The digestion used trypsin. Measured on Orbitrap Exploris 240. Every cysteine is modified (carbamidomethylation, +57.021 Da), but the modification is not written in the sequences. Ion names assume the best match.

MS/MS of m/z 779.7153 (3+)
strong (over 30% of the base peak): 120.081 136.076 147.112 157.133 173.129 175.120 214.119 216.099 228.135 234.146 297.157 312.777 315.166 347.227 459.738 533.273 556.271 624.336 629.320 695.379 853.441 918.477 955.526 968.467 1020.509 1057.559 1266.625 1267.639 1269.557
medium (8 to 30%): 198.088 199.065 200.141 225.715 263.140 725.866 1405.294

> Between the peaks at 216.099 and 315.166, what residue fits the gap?
For a gap of 99.067, the match is valine (V), with residue mass 99.068.

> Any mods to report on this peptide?
No modification to report.

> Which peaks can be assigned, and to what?
- 147.112: y1 +K
- 234.146: y2 +S
- 347.227: y3 +L
- 624.336: y5 +NY
- 695.379: y6 +A
- 853.441: y8 +SA
- 968.467: y9 +D
- 1269.557: y12 +GDE
- 216.099: b2 +NT
- 315.166: b3 +V
- 629.320: b6 +SQV
- 955.526: b9 +VNI
- 198.088: b2-H2O
- 297.157: b3-H2O
- 200.141: QV-CO internal
- 214.119: VN internal
- 228.135: QV internal
- 136.076: immonium Y

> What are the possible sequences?
NTVSQVVNILGDEDSAANYLSK, probability 90%

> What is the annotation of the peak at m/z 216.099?
The ion b2 gives the peak at m/z 216.099; it corresponds to the first 2 residues (NT), charge 1+.

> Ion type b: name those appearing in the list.
b2, b3, b6 and b9.